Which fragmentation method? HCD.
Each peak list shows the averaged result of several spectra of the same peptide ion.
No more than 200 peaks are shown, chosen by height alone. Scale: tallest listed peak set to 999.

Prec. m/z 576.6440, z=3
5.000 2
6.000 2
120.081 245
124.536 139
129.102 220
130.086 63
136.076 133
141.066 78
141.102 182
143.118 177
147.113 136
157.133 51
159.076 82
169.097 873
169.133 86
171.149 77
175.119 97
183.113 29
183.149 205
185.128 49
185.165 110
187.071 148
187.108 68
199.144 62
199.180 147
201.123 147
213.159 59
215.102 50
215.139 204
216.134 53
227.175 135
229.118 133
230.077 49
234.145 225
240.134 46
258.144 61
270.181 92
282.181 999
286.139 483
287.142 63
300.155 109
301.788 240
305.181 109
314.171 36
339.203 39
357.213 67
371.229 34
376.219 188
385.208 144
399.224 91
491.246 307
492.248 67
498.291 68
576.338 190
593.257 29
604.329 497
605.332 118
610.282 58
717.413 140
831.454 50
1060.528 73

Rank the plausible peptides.
ADVVLGLDNNLLDAASK, probability 99%

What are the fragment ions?
147.113 [y1] | 234.145 [y2] | 305.181 [y3] | 376.219 [y4] | 491.246 [y5] | 604.329 [y6] | 717.413 [y7] | 831.454 [y8] | 1060.528 [y10] | 187.071 [b2] | 286.139 [b3] | 385.208 [b4] | 498.291 [b5] | 129.102 [y1-H2O] | 130.086 [y1-NH3] | 216.134 [y2-H2O] | 159.076 [a2] | 258.144 [a3] | 357.213 [a4] | 270.181 [VLG internal] | 300.155 [LDA internal] | 314.171 [DVV internal] | 399.224 [LGLD internal] | 287.142 [b3 isotope] | 492.248 [y5 isotope] | 605.332 [y6 isotope]